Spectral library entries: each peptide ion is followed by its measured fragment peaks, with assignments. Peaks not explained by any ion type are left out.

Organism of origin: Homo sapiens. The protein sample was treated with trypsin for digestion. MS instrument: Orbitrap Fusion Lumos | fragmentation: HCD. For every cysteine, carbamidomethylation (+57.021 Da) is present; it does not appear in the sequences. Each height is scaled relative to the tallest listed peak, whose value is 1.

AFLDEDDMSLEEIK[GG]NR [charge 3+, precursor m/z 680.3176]
    175.119 [0.213] y1
    183.112 [0.107] internal SL-H2O
    191.118 [1.000] a2
    201.124 [0.182] internal SL
    219.112 [0.628] b2
    289.162 [0.252] y2
    360.104 [0.121] internal DED
    475.132 [0.258] internal DEDD
    531.301 [0.645] y3
    644.383 [0.455] y4
    732.334 [0.160] y11^2
    773.424 [0.676] y5
    787.859 [0.124] y12-H2O^2
    902.466 [0.843] y6
    910.928 [0.151] y14^2
    911.435 [0.215] y14^2 M+1
    975.461 [0.130] y15-H2O^2
    1015.552 [0.518] y7
    1102.584 [0.925] y8
    1233.626 [0.131] y9
Chance of being right: 99%

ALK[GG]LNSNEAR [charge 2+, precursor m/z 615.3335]
    157.133 [0.164] a2
    175.118 [0.038] y1
    185.128 [0.060] b2
    246.155 [0.109] y2
    356.229 [0.095] internal LK[GG]
    409.257 [0.036] b3-H2O
    427.266 [0.429] b3
    489.240 [0.049] y4
    514.761 [0.069] y8-NH3^2
    523.272 [0.369] y8^2
    540.348 [0.076] b4
    576.273 [0.199] y5
    579.810 [0.074] y9^2
    690.315 [0.657] y6
    803.398 [1.000] y7
    1045.533 [0.271] y8
Chance of being right: 99%

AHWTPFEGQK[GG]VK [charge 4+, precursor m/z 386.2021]
    130.086 [0.254] y1-NH3
    147.113 [0.387] y1
    159.091 [0.104] immonium W
    209.103 [1.000] b2
    246.181 [0.304] y2
    395.185 [0.287] b3
    478.214 [0.185] b4-H2O
    488.320 [0.172] y3
    496.232 [0.472] b4
    616.373 [0.163] y4
    673.392 [0.260] y5
Chance of being right: 99%